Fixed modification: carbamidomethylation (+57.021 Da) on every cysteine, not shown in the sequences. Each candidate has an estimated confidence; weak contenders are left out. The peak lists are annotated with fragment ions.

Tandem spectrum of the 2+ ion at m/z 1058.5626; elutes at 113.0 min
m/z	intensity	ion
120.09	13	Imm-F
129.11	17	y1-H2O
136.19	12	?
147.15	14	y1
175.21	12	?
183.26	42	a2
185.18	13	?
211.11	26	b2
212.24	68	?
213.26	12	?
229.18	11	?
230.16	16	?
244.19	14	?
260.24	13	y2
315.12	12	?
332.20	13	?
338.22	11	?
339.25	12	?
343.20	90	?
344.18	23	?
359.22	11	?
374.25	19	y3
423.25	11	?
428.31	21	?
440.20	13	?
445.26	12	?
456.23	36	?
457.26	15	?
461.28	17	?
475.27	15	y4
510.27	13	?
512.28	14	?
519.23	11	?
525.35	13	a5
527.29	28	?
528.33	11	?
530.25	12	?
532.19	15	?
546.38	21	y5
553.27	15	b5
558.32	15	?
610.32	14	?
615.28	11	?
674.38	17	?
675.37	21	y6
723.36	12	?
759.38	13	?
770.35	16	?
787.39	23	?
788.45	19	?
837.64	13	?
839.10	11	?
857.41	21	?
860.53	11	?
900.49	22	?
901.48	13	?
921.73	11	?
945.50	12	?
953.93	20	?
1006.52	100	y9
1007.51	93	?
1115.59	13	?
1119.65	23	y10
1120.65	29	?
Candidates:
1) PIPNMLAM[Oxidation]LLPSFEATNLK (confidence 0.98)
Chemical formula: C96H158N22O27S2; Precursor error: -0.1 ppm; Explained intensity: 27%; Bond coverage: 10 of 18; Protein: Putative virion structural protein 5 (SPN3US_0051, G5DEE4); Location: 2-20; Neutral mass: 2115.111 Da; Order not fixed by the main ion series: P1-I2, P3-M5, L6-L9, P11-F13

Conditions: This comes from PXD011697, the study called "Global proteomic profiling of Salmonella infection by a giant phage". Taxon: Salmonella phage SPN3US. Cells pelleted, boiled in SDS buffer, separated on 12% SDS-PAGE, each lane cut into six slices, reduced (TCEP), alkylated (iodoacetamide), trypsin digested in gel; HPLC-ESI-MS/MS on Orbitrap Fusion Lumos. Sample conditions: material: cells; medium: M9CA medium with glucose. Peptides were produced with trypsin as the protease. MS/MS acquired on Orbitrap Fusion Lumos. Fragment masses are of low resolution, good to about 0.5 m/z.